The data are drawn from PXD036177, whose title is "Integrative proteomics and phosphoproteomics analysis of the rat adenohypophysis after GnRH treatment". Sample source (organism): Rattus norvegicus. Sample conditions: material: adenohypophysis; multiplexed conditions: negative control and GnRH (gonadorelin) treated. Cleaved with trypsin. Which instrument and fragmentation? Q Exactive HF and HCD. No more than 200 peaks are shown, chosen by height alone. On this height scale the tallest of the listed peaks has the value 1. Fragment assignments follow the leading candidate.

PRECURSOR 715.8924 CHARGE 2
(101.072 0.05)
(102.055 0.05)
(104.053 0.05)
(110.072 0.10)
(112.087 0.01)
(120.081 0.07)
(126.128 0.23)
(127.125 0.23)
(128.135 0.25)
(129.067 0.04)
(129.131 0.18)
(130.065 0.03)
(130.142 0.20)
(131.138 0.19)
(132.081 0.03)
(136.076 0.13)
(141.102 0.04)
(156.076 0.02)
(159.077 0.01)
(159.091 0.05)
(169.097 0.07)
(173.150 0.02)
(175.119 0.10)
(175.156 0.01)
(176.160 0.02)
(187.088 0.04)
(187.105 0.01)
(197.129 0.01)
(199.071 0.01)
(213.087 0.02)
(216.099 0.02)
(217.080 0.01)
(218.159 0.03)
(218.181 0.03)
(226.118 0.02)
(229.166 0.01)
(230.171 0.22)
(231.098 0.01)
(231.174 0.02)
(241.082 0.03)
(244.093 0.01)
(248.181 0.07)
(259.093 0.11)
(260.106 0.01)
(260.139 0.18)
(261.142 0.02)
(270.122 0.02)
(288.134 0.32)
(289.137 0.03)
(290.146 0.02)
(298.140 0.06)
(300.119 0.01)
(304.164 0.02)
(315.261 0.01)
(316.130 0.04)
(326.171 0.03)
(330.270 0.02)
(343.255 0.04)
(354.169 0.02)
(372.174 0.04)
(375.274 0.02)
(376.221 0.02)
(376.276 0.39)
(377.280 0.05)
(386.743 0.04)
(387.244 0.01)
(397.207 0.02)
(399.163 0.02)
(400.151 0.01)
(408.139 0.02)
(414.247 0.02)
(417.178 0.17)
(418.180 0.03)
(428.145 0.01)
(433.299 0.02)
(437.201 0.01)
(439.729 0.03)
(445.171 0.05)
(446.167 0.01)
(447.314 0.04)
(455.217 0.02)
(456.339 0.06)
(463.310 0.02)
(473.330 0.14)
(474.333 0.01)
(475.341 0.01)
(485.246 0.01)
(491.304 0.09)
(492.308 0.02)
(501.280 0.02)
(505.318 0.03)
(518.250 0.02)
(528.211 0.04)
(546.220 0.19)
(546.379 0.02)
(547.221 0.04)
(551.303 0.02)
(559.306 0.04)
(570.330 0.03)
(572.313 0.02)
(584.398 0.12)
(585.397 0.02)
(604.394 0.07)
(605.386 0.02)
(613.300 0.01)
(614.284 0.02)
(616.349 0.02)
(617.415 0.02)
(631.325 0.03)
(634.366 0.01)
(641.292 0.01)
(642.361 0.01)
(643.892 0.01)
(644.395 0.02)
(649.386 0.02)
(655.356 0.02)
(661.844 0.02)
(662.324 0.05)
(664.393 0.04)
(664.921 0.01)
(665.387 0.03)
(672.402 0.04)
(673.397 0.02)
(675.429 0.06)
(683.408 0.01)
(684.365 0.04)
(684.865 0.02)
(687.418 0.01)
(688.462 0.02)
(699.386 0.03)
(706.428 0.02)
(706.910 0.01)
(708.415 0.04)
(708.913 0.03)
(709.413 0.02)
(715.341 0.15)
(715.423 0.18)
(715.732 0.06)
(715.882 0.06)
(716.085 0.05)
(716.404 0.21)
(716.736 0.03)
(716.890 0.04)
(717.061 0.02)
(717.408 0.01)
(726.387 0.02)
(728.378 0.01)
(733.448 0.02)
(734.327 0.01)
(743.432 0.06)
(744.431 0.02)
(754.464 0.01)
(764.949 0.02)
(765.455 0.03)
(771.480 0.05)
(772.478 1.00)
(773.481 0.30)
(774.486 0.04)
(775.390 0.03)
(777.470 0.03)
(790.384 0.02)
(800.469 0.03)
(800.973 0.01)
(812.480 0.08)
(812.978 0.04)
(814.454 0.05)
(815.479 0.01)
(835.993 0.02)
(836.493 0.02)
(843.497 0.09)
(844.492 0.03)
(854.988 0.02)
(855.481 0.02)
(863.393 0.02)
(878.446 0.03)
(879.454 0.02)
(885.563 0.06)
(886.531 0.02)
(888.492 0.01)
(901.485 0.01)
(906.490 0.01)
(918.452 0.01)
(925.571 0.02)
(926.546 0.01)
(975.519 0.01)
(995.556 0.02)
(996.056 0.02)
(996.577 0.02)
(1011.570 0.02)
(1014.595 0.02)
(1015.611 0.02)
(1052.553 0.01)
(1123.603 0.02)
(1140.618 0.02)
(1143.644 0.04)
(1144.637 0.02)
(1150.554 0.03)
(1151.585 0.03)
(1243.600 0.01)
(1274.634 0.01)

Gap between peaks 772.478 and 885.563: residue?
Delta = 113.085; match: leucine or isoleucine (L/I) (residue mass 113.084).

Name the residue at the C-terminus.
Lysine, symbol K.

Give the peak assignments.
ion	m/z
Imm-E	102.055
reporter	126.128
reporter	127.125
reporter	128.135
reporter	129.131
reporter	130.142
reporter	131.138
internal PA-CO	141.102
Imm-W	159.091
internal PA	169.097
whole tag	230.171
internal EE-CO	231.098
whole tag iso1	231.174
internal EE-H2O	241.082
internal EE	259.093
a2	260.139
a2 iso1	261.142
b2-H2O	270.122
b2	288.134
b2 iso1	289.137
internal WE	316.130
y1	376.276
y1 iso1	377.280
y5^2	386.743
y5^2 iso1	387.244
internal PALD	397.207
b3-H2O	399.163
b3	417.178
b3 iso1	418.180
internal WEE	445.171
y2	491.304
y2 iso1	492.308
b4-H2O	528.211
b4	546.220
b4 iso1	547.221
y3	604.394
b5-H2O	641.292
y4	675.429
y5-H2O	754.464
y5	772.478
y5 iso1	773.481
y5 iso2	774.486
y6	885.563
y8	1143.644

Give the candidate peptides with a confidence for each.
#1 TWEEIPALDK(+229.16) [very strong]

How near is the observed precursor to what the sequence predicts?
Taking 715.8901 as the calculated m/z, the error equals +3.3 ppm.

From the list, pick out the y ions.
y1, y2, y3, y4, y5, y6 and y8.

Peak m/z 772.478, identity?
The ion y5 accounts for m/z 772.478: the last 5 residues (PALDK), charge 1+.